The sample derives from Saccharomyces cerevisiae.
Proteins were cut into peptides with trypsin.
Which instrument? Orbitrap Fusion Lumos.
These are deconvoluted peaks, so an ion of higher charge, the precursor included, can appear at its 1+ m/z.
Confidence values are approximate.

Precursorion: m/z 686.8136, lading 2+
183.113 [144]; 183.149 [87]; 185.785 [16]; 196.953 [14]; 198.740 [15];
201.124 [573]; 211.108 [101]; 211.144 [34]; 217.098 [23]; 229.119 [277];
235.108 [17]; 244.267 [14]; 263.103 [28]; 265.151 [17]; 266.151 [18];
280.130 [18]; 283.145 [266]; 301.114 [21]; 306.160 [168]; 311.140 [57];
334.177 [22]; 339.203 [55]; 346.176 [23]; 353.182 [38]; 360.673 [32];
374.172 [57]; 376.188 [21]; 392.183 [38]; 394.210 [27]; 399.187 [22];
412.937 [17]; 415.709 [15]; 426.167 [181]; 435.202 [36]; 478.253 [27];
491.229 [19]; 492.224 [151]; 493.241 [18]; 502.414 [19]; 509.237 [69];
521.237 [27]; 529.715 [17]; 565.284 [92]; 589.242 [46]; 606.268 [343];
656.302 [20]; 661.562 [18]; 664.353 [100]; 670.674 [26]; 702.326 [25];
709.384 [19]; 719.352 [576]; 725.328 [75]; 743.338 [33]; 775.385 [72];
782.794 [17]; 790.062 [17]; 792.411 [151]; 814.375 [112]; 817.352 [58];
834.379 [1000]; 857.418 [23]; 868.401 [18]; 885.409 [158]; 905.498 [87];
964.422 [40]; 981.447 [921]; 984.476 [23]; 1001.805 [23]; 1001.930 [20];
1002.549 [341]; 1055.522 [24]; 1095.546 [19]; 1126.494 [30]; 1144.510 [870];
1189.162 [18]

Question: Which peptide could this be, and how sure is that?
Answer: EVYFDLNGEMR - near certain, 99%

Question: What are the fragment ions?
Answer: 201.124 -> a2; 211.108 -> b2-H2O; 229.119 -> b2; 235.108 -> int(FD-CO); 263.103 -> int(FD); 283.145 -> int(YF-CO); 301.114 -> int(NGE); 306.160 -> y2; 311.140 -> int(YF); 374.172 -> b3-H2O; 376.188 -> int(FDL); 392.183 -> b3; 426.167 -> int(YFD); 435.202 -> y3; 491.229 -> y8 2+; 492.224 -> y4; 521.237 -> b4-H2O; 589.242 -> y5-NH3; 606.268 -> y5; 702.326 -> y6-NH3; 719.352 -> y6; 817.352 -> y7-NH3; 834.379 -> y7; 964.422 -> y8-NH3; 981.447 -> y8; 1126.494 -> y9-H2O; 1144.510 -> y9

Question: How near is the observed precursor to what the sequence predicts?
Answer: Computed m/z 686.8137, giving -0.2 ppm error.